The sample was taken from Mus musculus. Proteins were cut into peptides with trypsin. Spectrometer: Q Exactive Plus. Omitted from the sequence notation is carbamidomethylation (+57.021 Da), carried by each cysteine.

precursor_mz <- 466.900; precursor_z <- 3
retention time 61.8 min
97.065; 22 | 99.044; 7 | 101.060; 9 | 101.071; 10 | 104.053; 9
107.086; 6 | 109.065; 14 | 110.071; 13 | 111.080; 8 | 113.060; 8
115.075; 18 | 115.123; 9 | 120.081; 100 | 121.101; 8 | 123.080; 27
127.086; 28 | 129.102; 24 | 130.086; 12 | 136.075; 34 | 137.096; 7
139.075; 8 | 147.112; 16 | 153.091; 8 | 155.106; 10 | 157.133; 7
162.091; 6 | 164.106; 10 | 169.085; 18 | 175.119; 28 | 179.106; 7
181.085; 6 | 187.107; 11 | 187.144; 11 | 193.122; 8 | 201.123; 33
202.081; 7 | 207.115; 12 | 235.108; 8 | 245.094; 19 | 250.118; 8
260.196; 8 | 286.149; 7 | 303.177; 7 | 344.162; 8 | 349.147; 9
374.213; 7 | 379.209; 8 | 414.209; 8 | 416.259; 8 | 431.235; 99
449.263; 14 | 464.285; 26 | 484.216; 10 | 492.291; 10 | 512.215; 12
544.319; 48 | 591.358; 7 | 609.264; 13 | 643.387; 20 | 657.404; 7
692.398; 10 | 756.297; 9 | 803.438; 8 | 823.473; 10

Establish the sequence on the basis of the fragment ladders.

Converting the precursor at m/z 466.900 (3+) to neutral mass gives 1397.678 Da.

The y series goes from the C-terminus, and its starting value is water plus a proton (19.018):
y1 175.119: +156.101 = R
y2 303.177: +128.058 = Q
y3 374.213: +71.036 = A
y4 431.235: +57.022 = G
y5 544.319: +113.084 = L/I
y6 643.387: +99.068 = V
Gap from the last y ion to MH+: 755.30 = a stretch of undetermined residues

b ions: N-terminus first, starting mass one proton (1.007):
b2 235.108: +234.101 = a gap that could be A + Y, or F + S, or H + P
b3 349.147: +114.039 = N
b4 512.215: +163.068 = Y
b5 609.264: +97.049 = P
b6 756.297: +147.033 = M(+15.99)

Putting the steps together: {234.101}NYPM(ox)VLGAQR. This is not a full sequence. Read L as L or I.

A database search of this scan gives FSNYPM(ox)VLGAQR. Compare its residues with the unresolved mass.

The gap of 234.101 is FS, calculated 234.100.
Its calculated mass is 1397.676 Da, and the precursor gives 1397.678.

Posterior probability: 99%
Explained peaks: imm(Q) = 101.071 | imm(M) = 104.053 | imm(F) = 120.081 | imm(Y) = 136.075 | y1 = 175.119 | int. SN = 202.081 | a2 = 207.115 | b2 = 235.108 | int. PM(ox) = 245.094 | y2-17 = 286.149 | y2 = 303.177 | int. PM(ox)V = 344.162 | b3 = 349.147 | y3 = 374.213 | y4-17 = 414.209 | y4 = 431.235 | a4 = 484.216 | b4 = 512.215 | y5 = 544.319 | b5 = 609.264 | y6 = 643.387 | b6 = 756.297 | y8-64 = 823.473